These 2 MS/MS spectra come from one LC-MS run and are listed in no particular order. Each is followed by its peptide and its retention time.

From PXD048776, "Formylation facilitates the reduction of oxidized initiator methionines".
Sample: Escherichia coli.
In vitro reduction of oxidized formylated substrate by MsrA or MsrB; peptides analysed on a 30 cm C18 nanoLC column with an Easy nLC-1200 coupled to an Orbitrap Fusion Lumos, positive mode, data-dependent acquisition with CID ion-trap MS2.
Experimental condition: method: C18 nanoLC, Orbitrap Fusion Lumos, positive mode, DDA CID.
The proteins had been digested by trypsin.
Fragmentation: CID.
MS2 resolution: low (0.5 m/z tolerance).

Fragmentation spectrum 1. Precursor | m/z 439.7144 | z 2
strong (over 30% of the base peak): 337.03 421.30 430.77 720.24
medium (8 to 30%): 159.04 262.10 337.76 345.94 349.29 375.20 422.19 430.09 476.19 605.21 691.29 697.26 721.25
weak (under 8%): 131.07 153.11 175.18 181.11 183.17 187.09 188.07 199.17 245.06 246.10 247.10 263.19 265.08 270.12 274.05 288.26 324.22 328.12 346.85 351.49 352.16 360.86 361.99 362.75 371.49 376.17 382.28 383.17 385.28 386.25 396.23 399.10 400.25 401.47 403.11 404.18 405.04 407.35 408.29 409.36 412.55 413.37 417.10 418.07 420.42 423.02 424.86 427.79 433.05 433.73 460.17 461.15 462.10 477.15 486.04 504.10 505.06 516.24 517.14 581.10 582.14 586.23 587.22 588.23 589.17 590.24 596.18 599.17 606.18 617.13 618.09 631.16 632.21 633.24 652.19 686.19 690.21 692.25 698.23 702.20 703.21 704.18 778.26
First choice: SADETLSR
Certainty: firm
Ion assignments: 131.07 -> a2, 159.04 -> b2, 175.18 -> y1, 245.06 -> y2-NH3, 246.10 -> a3, 262.10 -> y2, 274.05 -> b3, 375.20 -> y3, 376.17 -> y3 13C, 403.11 -> b4, 430.77 -> prec-H2O^2, 476.19 -> y4, 477.15 -> y4 13C, 486.04 -> b5-H2O, 504.10 -> b5, 505.06 -> b5 13C, 588.23 -> y5-NH3, 599.17 -> b6-H2O, 605.21 -> y5, 606.18 -> y5 13C, 617.13 -> b6, 618.09 -> b6 13C, 702.20 -> y6-H2O, 703.21 -> y6-H2O 13C, 720.24 -> y6, 721.25 -> y6 13C
tR = 21.3 min

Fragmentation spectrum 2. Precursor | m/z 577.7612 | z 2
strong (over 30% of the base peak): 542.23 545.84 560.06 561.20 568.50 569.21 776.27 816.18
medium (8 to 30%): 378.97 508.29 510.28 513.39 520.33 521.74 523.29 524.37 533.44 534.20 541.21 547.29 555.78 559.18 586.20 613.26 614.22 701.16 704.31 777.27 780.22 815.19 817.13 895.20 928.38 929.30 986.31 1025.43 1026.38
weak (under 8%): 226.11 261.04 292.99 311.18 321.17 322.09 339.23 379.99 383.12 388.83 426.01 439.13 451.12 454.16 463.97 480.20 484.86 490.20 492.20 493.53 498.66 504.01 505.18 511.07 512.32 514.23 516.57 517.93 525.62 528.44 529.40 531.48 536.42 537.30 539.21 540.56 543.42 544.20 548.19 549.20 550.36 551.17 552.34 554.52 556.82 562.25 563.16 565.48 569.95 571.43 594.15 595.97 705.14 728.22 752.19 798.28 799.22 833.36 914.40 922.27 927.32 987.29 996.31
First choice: APGLDDM[Oxidation]TYR
Certainty: firm
Ion assignments: 226.11 -> b3, 311.18 -> a4, 339.23 -> b4, 439.13 -> y3, 454.16 -> b5, 542.23 -> y9^2, 551.17 -> b6-H2O, 568.50 -> prec-H2O^2, 586.20 -> y4, 701.16 -> y5, 798.28 -> y6-H2O, 816.18 -> y6, 817.13 -> y6 13C, 929.30 -> y7, 986.31 -> y8, 987.29 -> y8 13C
tR = 35.7 min